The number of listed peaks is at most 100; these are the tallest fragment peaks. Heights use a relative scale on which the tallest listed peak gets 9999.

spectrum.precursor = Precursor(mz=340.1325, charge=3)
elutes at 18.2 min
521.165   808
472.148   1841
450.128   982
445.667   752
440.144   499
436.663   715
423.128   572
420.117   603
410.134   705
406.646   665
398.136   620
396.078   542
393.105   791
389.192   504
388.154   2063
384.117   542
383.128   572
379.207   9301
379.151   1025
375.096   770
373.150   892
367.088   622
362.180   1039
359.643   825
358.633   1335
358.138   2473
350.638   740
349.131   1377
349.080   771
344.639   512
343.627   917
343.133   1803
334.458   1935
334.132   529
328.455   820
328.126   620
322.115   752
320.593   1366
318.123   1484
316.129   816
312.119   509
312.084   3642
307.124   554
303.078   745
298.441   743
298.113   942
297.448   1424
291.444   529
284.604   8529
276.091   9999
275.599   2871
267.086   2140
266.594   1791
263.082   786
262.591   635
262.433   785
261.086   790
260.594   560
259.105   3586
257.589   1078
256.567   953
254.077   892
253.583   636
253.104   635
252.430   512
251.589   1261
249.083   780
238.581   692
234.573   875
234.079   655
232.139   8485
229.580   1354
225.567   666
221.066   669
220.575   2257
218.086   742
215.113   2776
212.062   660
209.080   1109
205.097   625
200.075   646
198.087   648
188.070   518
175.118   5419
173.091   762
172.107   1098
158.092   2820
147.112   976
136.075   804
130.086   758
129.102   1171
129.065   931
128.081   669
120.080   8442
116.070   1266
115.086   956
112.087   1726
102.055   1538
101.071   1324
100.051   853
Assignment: QDGSVDFGR with a calcium ion in place of two protons (+37.947 Da) (unlocalised) (probable, 90%)
Assigned peaks: a1 101.071; R-NH3 immonium 112.087; F immonium 120.080; y1-NH3 158.092; y1 175.118; y2-NH3 215.113; y2 232.139; y4-H2O^2+ 257.589; y7^3+ 259.105; y4^2+ 266.594; y8^3+ 297.448; y5-H2O^2+ 307.124; y5^2+ 316.129; precursor-H2O^3+ 334.132; precursor-NH3^3+ 334.458; y6-H2O^2+ 350.638; y6^2+ 359.643; y3-NH3 362.180; y7-H2O^2+ 379.151; y3 379.207; y7^2+ 388.154; y8-H2O^2+ 436.663; y8^2+ 445.667

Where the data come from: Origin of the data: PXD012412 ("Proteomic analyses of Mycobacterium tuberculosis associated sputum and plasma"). The study covers Mycobacterium tuberculosis and Homo sapiens. Sample details: material: blood plasma; extract: FASP tryptic digest. The digestion used trypsin. The peptide ions were fragmented by HCD; the mass spectrometer was Q Exactive.